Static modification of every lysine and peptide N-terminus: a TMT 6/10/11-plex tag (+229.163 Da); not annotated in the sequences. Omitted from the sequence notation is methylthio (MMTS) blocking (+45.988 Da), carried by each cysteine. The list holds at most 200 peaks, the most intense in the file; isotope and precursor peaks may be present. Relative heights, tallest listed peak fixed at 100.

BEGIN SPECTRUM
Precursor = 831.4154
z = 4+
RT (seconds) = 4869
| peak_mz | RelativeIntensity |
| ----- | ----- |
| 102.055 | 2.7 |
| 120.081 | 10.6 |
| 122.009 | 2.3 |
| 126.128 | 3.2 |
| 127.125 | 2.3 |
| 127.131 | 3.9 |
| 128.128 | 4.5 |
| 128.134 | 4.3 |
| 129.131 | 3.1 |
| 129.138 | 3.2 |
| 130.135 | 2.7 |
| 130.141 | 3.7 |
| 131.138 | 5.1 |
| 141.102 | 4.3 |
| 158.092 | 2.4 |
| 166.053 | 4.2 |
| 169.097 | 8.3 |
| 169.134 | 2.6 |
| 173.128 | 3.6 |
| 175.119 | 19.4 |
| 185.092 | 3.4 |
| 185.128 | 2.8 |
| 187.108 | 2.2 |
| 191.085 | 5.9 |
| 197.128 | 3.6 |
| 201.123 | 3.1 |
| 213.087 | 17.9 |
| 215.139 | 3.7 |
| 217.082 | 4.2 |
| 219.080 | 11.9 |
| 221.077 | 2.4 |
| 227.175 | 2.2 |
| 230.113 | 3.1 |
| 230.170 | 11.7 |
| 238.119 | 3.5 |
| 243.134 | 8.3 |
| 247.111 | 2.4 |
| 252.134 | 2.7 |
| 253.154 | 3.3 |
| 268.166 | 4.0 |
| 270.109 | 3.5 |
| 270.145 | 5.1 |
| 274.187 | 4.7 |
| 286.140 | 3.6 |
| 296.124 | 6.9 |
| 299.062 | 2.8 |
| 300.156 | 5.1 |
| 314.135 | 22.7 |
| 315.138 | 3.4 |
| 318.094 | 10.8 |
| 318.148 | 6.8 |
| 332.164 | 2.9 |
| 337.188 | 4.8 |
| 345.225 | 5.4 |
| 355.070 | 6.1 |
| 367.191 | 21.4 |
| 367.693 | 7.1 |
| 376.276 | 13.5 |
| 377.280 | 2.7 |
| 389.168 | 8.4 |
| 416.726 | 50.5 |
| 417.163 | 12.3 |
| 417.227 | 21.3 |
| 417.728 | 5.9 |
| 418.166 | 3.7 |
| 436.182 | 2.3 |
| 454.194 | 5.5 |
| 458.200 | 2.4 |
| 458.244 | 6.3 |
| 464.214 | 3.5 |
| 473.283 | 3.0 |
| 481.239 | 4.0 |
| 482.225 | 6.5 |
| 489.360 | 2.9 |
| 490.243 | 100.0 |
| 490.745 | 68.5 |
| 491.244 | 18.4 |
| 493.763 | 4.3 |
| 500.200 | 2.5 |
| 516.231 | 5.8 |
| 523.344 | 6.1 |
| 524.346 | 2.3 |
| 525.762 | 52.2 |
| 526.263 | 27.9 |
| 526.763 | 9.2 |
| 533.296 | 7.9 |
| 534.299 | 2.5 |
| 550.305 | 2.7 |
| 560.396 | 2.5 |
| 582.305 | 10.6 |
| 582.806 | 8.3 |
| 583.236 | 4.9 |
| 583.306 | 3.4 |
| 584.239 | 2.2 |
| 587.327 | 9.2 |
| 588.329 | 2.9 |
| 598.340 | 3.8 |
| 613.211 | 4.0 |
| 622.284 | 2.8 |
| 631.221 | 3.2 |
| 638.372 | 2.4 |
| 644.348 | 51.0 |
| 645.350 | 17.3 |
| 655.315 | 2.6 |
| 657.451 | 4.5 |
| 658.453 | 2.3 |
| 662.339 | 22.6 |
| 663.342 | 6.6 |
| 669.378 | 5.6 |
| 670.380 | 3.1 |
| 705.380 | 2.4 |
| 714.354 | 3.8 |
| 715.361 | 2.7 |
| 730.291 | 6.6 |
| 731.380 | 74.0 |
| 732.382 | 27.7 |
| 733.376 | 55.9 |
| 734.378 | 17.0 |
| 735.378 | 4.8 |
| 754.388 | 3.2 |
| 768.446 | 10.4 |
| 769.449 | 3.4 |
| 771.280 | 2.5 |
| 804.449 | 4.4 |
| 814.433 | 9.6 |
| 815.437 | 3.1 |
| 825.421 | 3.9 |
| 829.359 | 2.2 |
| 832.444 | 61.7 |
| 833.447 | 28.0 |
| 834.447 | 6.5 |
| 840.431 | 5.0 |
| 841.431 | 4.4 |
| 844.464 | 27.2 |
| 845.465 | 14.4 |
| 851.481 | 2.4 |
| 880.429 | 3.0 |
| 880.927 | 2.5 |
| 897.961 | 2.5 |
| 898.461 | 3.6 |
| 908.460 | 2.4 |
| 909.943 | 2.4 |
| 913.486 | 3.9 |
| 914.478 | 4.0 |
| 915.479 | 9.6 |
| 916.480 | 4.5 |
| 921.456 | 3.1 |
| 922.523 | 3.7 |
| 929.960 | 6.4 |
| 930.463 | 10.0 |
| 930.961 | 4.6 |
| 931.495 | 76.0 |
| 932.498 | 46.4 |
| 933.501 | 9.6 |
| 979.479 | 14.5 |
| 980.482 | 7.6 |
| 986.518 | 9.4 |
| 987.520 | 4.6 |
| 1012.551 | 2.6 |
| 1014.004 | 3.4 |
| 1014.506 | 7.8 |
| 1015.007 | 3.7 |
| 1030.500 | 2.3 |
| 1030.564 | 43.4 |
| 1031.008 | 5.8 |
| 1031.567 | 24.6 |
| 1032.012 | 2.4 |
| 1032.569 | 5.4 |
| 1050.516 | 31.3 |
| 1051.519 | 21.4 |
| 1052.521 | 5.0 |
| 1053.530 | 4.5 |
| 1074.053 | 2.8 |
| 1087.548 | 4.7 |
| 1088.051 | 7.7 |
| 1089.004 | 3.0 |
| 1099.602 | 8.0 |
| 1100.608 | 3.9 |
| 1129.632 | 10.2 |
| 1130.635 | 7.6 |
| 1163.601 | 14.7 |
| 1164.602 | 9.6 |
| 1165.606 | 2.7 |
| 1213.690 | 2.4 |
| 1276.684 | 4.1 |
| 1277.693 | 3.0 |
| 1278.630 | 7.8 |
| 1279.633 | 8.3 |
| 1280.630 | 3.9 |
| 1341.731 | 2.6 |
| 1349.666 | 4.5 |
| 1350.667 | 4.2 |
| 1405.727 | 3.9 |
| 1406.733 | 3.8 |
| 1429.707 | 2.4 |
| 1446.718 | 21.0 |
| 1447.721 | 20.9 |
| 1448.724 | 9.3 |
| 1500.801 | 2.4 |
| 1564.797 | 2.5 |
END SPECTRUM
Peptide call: M(ox)GVEAVM(ox)ALLEGTPDTPACVVSLSGNQAVR 0.99
Modifications: oxidation on M1 and oxidation on M7 | Elemental formula: C136[13C]4H237N36[15N]O47S4 | Monoisotopic mass: 3321.6280 Da | Precursor mass error: +1.4 ppm | Backbone bonds with an ion: 23 of 29 | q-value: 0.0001 | From protein: ATP-dependent 6-phosphofructokinase, muscle type (Pfkm, P47857) | Order not shown by the fragments: M1-V3, V6-M7, G12-T13, P14-T16
Peak annotations: 102.055 [imm. E], 126.128 [reporter ion], 127.125 [reporter ion], 127.131 [reporter ion], 128.128 [reporter ion], 128.134 [reporter ion], 129.131 [reporter ion], 129.138 [reporter ion], 130.135 [reporter ion], 130.141 [reporter ion], 131.138 [reporter ion], 141.102 [int(PA-CO)], 158.092 [y1-NH3], 169.097 [int(PA)], 173.128 [int(SL-CO)], 175.119 [y1], 185.092 [int(PD-CO)], 185.128 [int(AL)], 187.108 [int(VS)], 191.085 [int(M(ox)A-CO)], 201.123 [int(SL)], 213.087 [int(PD)], 215.139 [int(LE-CO)], 217.082 [int(DT)], 219.080 [int(M(ox)A)], 227.175 [int(LL)], 230.170 [intact tag], 243.134 [int(LE)], 247.111 [int(VM(ox))], 252.134 [int(TPA-H2O)], 270.145 [int(TPA)], 274.187 [y2], 286.140 [int(GVE)], 296.124 [int(TPD-H2O)], 300.156 [int(VEA)], 314.135 [int(TPD)], 315.138 [int(TPD) 13C], 318.094 [int(PAC)], 318.148 [int(AVM(ox))], 332.164 [int(M(ox)AL)], 345.225 [y3], 417.163 [int(PACV)], 418.166 [int(PACV) 13C], 473.283 [y4], 482.225 [int(PDTPA)], 516.231 [int(PACVV)], 533.296 [b3], 534.299 [b3 13C], 587.327 [y5], 588.329 [y5 13C], 598.340 [b4-CH4SO], 631.221 [int(PDTPAC)], 644.348 [y6], 645.350 [y6 13C], 662.339 [b4], 663.342 [b4 13C], 669.378 [b5-CH4SO], 670.380 [b5-CH4SO 13C], 705.380 [a5], 714.354 [y7-NH3], 715.361 [y7-NH3 13C], 731.380 [y7], 732.382 [y7 13C], 733.376 [b5], 734.378 [b5 13C], 735.378 [b5 13C2], 768.446 [b6-CH4SO], 769.449 [b6-CH4SO 13C], 814.433 [b6-H2O], 815.437 [b6-H2O 13C], 844.464 [y8], 845.465 [y8 13C], 880.429 [y17²⁺], 880.927 [y17²⁺ 13C], 913.486 [y9-H2O], 914.478 [y9-NH3], 915.479 [b7-CH4SO], 916.480 [b7-CH4SO 13C], 931.495 [y9], 932.498 [y9 13C], 933.501 [y9 13C2], 979.479 [b7], 980.482 [b7 13C], 986.518 [b8-CH4SO], 987.520 [b8-CH4SO 13C], 1012.551 [y10-H2O], 1030.564 [y10], 1031.567 [y10 13C], 1032.569 [y10 13C2], 1050.516 [b8], 1051.519 [b8 13C], 1052.521 [b8 13C2], 1053.530 [b8 13C3], 1099.602 [b9-CH4SO], 1100.608 [b9-CH4SO 13C], 1129.632 [y11], 1130.635 [y11 13C], 1163.601 [b9], 1164.602 [b9 13C], 1165.606 [b9 13C2], 1276.684 [b10], 1277.693 [b10 13C], 1278.630 [y12], 1279.633 [y12 13C], 1280.630 [y12 13C2], 1341.731 [b11-CH4SO], 1349.666 [y13], 1350.667 [y13 13C], 1405.727 [b11], 1406.733 [b11 13C], 1446.718 [y14], 1447.721 [y14 13C], 1448.724 [y14 13C2]

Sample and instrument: The analysed material came from Mus musculus. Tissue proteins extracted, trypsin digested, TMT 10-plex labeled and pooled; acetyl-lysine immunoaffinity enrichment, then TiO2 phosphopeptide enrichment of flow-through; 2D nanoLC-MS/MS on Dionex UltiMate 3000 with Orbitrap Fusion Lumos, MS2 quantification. The sample: strain: C57BL/6J; material: quadriceps muscle; extract: TiO2 phosphopeptide enrichment (acetyl-lysine flow-through); sex: male; mixed groups: young, aged, aged + Corylin, pooled reference. Enzyme: trypsin. Acquired on Orbitrap Fusion Lumos.